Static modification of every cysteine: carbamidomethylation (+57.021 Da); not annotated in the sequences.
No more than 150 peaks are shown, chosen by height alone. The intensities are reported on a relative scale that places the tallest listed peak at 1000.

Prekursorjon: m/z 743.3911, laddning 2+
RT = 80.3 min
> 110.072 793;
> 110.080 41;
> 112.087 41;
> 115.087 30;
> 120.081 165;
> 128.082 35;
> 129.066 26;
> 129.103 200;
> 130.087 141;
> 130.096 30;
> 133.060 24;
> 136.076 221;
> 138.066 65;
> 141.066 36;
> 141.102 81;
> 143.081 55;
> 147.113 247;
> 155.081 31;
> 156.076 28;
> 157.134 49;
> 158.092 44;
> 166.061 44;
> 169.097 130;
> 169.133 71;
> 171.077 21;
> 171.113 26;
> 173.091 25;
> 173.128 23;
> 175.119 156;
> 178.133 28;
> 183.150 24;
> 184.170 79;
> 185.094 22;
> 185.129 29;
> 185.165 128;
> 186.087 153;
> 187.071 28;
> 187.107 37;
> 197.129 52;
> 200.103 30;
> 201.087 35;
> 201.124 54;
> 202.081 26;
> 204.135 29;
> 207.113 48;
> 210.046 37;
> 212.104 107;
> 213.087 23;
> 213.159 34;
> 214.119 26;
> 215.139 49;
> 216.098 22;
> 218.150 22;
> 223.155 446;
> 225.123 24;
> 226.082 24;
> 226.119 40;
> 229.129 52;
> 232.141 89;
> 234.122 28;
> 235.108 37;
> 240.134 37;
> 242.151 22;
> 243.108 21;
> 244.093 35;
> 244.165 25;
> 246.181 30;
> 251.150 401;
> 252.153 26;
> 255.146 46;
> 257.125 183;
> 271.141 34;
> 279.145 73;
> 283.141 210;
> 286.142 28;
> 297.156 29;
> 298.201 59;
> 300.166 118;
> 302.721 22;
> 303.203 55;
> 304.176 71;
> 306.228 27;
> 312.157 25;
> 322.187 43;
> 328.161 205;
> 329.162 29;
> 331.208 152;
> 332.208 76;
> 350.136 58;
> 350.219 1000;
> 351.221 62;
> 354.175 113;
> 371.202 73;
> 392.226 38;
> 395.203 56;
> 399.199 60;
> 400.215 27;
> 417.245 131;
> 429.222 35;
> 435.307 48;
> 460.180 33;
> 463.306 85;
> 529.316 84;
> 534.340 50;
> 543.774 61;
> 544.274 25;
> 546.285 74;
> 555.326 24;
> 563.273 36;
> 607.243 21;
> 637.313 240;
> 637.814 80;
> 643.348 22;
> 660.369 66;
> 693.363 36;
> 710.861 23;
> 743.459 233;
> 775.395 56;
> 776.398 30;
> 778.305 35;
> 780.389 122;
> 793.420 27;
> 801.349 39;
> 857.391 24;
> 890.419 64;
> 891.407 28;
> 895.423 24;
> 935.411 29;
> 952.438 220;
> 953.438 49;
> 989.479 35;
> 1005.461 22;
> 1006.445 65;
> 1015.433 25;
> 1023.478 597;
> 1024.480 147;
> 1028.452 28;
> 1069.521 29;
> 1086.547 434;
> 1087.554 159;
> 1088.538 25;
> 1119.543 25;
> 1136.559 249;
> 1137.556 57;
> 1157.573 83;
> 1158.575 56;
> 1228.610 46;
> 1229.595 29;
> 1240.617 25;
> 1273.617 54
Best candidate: VIHIAGDSFENGVK (prob. 0.99)
Elemental formula: C66H104N18O21 | Mass error: +3.6 ppm | Intensity explained: 52% | Bond coverage: 12 of 13 | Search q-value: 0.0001 | Protein: Uncharacterized protein Y92H12BR.3 (Y92H12BR.3, Q9BPN8) | Residues: 292-305 | Organism: Caenorhabditis elegans
Marked peaks: 147.11 y1 | 246.18 y2 | 303.20 y3 | 417.25 y4 | 546.29 y5 | 693.36 y6 | 780.39 y7 | 895.42 y8 | 952.44 y9 | 1023.48 y10 | 1136.56 y11 | 1273.62 y12 | 637.31 y12(2+) | 213.16 b2 | 350.22 b3 | 463.31 b4 | 534.34 b5 | 793.42 b8 | 129.10 y1-H2O | 130.09 y1-NH3 | 400.22 y4-NH3 | 935.41 y9-NH3 | 1005.46 y10-H2O | 1006.45 y10-NH3 | 185.17 a2 | 435.31 a4 | 129.07 internal AG | 157.13 internal IA-CO | 185.13 internal IA | 207.11 internal SF-CO | 216.10 internal EN-CO | 223.16 internal IH-CO | 226.08 internal EN-H2O | 235.11 internal SF | 242.15 internal IAG | 244.09 internal EN | 251.15 internal IH | 271.14 internal NGV | 322.19 internal HIA | 350.14 internal DSF | 110.07 H immonium | 120.08 F immonium | 252.15 internal IH isotope | 351.22 b3 isotope | 637.81 y12(2+) isotope | 953.44 y9 isotope | 1024.48 y10 isotope | 1137.56 y11 isotope
Apparently also in the isolation window: GGAAAAPVDDTIDVGR [z=2] - 175.12 y1 | 186.09 b3 | 232.14 y2 | 257.13 b4 | 328.16 b5 | 331.21 y3 | 399.20 b6 | 660.37 y6 | 775.40 y7 | 890.42 y8 | 1086.55 y10 | 1157.57 y11 | 1228.61 y12

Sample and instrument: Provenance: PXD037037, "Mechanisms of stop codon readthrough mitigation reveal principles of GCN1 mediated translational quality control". Organisms in this study: Caenorhabditis elegans and Homo sapiens. Protease for the digest: trypsin. Instrument and fragmentation method: Q Exactive HF, HCD.